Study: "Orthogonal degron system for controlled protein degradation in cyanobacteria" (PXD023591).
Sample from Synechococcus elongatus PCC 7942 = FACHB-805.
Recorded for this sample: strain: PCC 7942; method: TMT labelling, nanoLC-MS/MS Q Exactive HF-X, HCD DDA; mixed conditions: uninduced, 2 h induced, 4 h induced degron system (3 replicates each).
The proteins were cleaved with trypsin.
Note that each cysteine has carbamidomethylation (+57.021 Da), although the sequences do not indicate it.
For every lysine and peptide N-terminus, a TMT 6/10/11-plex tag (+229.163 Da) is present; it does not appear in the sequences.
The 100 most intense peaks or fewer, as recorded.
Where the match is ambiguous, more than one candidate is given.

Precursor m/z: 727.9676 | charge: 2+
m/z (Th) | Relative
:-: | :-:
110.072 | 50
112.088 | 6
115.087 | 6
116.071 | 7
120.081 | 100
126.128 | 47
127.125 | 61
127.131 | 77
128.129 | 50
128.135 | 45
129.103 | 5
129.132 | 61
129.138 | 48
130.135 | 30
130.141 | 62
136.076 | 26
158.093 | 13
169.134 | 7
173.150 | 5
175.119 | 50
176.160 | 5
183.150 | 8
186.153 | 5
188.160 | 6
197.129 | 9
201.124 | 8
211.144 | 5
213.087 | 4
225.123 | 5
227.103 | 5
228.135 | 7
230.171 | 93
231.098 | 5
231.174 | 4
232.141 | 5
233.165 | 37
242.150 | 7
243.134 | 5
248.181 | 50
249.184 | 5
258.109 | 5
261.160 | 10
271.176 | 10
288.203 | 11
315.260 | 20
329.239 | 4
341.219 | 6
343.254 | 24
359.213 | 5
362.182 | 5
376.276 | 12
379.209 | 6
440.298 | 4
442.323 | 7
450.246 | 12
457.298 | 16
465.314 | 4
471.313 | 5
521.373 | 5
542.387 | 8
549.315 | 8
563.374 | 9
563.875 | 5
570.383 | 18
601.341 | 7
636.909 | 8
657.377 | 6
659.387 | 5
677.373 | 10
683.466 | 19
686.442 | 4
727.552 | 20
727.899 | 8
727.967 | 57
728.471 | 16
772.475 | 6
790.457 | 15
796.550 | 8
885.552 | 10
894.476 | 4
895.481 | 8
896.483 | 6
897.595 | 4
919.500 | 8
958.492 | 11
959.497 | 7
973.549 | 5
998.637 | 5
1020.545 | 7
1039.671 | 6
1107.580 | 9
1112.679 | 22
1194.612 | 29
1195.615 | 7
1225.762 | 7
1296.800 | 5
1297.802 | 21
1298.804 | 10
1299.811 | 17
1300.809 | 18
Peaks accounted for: y1 (175.12) | y2 (288.20) | y6 (659.39) | y7 (772.48) | y8 (885.55) | y9 (998.64) | y10 (1112.68) | b1 (343.25) | b2 (457.30) | b3 (570.38) | b4 (683.47) | b5 (796.55) | b6 (897.60) | b8 (1039.67) | y1-NH3 (158.09) | y2-NH3 (271.18) | a1 (315.26) | a3 (542.39) | prec(2+) (727.97) | internal NLL (341.22) | immonium R-NH3 (112.09) | cleaved tag (230.17) | reporter (126.13) | reporter (127.13) | reporter (127.13) | reporter (128.13) | reporter (128.14) | reporter (129.13) | reporter (129.14) | reporter (130.14) | reporter (130.14) | cleaved tag 13C (231.17) | prec(2+) 13C (728.47)
Sequences that fit:
* INLLLTAAQLR: 0.99
Modified residues: only the fixed ones; Calculated monoisotopic mass: 1453.9183 Da; Mass error: +1.6 ppm; Matched intensity: 55%; Protein: DUF3084 domain-containing protein (Synpcc7942_0128, Q31S09); Stretches of unproven order: none